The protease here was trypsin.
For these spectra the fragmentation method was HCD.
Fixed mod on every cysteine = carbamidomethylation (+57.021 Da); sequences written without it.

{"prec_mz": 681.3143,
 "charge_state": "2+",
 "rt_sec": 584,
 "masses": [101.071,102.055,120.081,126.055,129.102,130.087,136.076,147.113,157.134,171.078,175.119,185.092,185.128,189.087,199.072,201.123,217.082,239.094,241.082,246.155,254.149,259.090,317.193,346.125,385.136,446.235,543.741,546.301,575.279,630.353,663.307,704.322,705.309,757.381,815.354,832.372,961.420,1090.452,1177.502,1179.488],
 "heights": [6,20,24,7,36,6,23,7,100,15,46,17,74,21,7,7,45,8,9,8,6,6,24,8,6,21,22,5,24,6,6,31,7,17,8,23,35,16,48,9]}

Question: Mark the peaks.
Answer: y1 at 175.119, y2 at 246.155, y3 at 317.193, y4 at 446.235, y5 at 575.279, y6 at 704.322, y7 at 832.372, y8 at 961.420, y9 at 1090.452, y10 at 1177.502, b2 at 185.128, y7-NH3 at 815.354, b3-H2O at 254.149, a2 at 157.134, internal SE-CO at 189.087, internal SE-H2O at 199.072, internal LS at 201.123, internal SE at 217.082, internal EE-H2O at 241.082, internal EE at 259.090, internal SEE at 346.125, imm Q at 101.071, imm E at 102.055

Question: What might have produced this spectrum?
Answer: ALSEEQEEQ(deam)AAR 99%

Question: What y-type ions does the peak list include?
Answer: y1, y2, y3, y4, y5, y6, y7, y8, y9 and y10.